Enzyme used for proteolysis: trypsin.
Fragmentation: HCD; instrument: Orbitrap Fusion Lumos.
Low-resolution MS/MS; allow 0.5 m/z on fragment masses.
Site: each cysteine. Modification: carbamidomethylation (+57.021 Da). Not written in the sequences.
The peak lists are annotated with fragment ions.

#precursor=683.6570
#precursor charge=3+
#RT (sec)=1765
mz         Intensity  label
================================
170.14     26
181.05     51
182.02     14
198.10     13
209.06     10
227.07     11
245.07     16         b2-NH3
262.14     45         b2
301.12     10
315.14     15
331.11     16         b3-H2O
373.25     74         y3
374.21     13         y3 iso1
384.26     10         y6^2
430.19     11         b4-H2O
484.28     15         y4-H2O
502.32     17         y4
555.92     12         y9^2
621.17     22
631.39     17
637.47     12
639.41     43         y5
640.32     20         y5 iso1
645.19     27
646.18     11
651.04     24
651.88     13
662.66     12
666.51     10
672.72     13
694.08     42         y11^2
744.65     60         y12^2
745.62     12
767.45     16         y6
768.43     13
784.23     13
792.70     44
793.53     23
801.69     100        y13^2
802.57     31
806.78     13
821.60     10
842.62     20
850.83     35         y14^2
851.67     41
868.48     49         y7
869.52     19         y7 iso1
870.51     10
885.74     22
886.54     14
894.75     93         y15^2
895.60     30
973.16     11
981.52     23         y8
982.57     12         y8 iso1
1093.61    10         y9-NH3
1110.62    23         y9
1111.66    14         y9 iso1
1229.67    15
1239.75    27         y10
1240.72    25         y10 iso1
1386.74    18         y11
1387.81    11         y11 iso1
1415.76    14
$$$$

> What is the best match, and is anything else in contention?
NM(ox)SVNTFEEITKHEPEK [high, 99%]